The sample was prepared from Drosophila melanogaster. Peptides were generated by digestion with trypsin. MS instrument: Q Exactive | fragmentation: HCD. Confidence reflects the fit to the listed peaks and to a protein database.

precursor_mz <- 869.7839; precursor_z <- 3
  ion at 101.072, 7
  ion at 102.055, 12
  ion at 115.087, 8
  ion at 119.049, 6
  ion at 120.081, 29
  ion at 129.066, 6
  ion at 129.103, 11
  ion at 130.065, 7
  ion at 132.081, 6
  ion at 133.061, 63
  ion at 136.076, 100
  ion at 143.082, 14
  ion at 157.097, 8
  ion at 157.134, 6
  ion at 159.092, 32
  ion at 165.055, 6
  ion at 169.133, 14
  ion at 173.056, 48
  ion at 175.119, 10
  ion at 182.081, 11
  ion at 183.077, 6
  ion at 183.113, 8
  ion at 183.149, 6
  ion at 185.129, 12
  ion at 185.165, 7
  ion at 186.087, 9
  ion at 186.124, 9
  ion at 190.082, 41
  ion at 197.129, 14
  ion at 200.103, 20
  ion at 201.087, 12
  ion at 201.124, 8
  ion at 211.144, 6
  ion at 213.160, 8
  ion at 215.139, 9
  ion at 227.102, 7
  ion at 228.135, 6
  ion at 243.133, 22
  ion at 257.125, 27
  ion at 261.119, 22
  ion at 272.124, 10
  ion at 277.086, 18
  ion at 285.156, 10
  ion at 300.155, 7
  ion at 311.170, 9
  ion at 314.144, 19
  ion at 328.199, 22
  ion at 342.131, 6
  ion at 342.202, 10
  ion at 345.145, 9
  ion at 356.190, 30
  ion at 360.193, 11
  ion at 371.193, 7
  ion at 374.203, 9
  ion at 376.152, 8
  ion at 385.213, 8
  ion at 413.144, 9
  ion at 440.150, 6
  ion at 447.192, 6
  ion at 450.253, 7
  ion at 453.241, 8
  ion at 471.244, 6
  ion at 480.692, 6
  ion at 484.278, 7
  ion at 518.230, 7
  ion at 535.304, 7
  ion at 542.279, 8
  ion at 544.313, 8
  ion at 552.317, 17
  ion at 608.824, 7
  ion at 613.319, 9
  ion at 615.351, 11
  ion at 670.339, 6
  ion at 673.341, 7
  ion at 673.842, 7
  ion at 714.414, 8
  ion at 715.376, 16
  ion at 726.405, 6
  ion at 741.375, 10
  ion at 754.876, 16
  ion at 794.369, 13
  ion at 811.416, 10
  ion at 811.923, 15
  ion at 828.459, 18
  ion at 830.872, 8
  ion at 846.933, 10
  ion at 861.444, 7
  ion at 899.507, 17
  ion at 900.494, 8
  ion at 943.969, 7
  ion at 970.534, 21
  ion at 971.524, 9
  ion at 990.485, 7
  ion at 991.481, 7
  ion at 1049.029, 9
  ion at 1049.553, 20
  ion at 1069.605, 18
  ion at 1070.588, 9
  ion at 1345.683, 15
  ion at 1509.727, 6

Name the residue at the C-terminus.
N = asparagine.

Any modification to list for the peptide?
Yes. Modification list: oxidation on M13.

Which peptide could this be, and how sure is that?
* VGAGAPVYLAAVM[Oxidation]EYLAAEVLELAGN (prob. 0.99)

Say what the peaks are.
{"136.076": "Y immonium", "133.061": "y1", "173.056": "y2-NH3", "190.082": "y2", "356.190": "b5", "257.125": "GAGA internal", "261.119": "y3", "328.199": "a5", "970.534": "b11", "200.103": "AGA internal", "828.459": "b9", "1069.605": "b12", "899.507": "b10", "552.317": "b7", "715.376": "b8", "1345.683": "b14", "102.055": "E immonium", "615.351": "PVYLAA internal", "360.193": "PVY internal", "129.103": "a2", "272.124": "AAE internal", "342.202": "EVL internal", "285.156": "b4", "374.203": "y4", "186.087": "GAG internal", "453.241": "b6", "376.152": "VM[Oxidation]E internal", "544.313": "PVYLA internal", "157.097": "b2", "371.193": "AAEV internal", "300.155": "AEV internal", "440.150": "M[Oxidation]EY internal", "447.192": "AVM[Oxidation]E internal", "228.135": "b3", "471.244": "EVLE internal"}

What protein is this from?
Histone H2A (His2A, P84051), residues 43 to 68; number of other genes with the same peptide: 1.

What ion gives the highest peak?
Ion Y immonium is the peak at m/z 136.076: the immonium ion of tyrosine.

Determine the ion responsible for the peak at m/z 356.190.
Ion: b5. m/z: 356.190. Corresponds to the first 5 residues (VGAGA), charge 1+.

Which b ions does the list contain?
b2, b3, b4, b5, b6, b7, b8, b9, b10, b11, b12 and b14.